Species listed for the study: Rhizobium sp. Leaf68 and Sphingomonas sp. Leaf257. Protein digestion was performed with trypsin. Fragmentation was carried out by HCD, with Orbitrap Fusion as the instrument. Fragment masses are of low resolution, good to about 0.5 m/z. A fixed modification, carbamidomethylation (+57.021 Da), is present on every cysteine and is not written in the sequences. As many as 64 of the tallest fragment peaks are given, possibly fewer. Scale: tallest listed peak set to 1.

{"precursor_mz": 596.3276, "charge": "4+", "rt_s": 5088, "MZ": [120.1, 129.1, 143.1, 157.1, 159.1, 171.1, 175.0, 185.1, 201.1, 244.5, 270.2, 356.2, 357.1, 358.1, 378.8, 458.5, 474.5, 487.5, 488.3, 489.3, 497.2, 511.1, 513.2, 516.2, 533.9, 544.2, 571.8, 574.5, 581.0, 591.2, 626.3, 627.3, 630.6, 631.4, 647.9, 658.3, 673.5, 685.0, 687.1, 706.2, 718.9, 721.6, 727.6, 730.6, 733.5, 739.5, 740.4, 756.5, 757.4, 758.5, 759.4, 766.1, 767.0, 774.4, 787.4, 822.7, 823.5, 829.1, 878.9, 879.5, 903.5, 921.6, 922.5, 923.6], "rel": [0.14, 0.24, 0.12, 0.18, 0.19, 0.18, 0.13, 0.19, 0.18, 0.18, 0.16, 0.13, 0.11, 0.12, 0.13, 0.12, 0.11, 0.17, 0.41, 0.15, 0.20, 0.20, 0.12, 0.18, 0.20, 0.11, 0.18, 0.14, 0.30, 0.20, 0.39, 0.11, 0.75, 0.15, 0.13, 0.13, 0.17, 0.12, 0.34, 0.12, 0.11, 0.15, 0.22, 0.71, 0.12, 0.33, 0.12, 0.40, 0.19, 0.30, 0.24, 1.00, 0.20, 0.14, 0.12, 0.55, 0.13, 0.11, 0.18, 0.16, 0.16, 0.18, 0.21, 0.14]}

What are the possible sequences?
#1 SPQEAIILASIVEKETGKPSER [high, 99%]

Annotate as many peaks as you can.
175.0 (y1) | 185.1 (b2) | 488.3 (y4) | 489.3 (y4 iso1) | 513.2 (b5) | 581.0 (y10^2) | 626.3 (b6) | 627.3 (b6 iso1) | 630.6 (y11^2) | 673.5 (y6) | 687.1 (y12^2) | 730.6 (y13^2) | 739.5 (b7) | 766.1 (y14^2) | 774.4 (y7) | 822.7 (y15^2) | 903.5 (y8)